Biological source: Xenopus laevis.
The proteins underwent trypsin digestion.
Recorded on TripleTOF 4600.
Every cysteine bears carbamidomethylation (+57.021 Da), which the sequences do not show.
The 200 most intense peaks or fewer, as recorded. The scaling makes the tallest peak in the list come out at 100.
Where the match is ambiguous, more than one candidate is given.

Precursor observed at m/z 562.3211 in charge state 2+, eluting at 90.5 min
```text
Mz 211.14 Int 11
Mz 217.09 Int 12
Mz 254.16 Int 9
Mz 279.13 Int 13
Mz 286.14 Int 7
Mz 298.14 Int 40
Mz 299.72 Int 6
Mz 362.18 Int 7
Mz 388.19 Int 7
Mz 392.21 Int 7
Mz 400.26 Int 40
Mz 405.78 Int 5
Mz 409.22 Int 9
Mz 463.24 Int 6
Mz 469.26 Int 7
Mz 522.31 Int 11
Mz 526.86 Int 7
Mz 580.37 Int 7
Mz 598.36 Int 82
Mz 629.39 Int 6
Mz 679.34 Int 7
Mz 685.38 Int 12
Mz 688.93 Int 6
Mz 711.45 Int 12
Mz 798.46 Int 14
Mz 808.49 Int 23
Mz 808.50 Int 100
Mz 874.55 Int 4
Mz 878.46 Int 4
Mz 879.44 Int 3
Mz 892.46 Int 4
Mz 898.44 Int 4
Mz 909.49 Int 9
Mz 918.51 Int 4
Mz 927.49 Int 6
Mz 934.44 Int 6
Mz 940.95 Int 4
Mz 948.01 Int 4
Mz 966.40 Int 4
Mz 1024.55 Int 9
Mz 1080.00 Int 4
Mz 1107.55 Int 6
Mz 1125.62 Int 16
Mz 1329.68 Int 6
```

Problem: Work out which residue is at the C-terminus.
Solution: K (lysine).

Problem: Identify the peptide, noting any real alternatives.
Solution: DTVPIPTPGVK (confidence 99%)

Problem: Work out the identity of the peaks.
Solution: 217.09: b2 | 298.14: b3-18 | 400.26: y4 | 598.36: y6 | 711.45: y7 | 808.49: y8 | 878.46: b9

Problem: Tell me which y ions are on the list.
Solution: y4, y6, y7 and y8.

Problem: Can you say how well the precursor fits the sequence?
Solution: Since the calculated m/z is 562.3215, the error works out to -0.7 ppm.

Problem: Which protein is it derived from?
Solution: phosphoenolpyruvate carboxykinase (GTP) (pck2.L, Q6INJ3), residues 121 to 131; number of other genes with the same peptide: 2.